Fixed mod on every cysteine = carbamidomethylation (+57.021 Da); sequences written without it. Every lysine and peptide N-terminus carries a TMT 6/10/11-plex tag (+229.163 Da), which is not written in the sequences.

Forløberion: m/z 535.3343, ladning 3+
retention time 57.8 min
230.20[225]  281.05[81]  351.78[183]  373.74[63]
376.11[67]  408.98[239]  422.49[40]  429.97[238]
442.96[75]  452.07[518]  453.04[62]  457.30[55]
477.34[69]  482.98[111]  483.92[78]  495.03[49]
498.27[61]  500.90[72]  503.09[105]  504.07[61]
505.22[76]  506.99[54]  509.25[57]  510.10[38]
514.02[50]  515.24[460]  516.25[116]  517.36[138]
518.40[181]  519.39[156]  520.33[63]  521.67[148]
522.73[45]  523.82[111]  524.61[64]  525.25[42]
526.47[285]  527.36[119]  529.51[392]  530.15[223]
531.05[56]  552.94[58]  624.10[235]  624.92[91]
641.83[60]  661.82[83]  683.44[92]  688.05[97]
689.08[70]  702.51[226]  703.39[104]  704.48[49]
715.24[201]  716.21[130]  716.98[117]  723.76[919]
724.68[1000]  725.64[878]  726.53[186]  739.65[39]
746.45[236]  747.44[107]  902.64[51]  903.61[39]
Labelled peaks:
746.45 → y4+
373.74 → y4++
902.64 → y5+ +R
452.07 → y5++
509.25 → y6++ +D
702.51 → b2+ +KD
351.78 → b2++
429.97 → b3++ +R
529.51 → prec-H2O+++
703.39 → b2+ 13C
747.44 → y4+ 13C
Top hit: KDRPLCK
Reliability: more likely than not, 80%
Close rivals: something unlisted, less likely, 20%

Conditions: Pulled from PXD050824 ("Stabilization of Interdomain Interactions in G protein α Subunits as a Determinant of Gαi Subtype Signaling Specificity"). Source species: Homo sapiens. Digestion protease: trypsin. Fragmentation was carried out by CID, with Orbitrap Fusion as the instrument. Fragment tolerance: 0.5 m/z.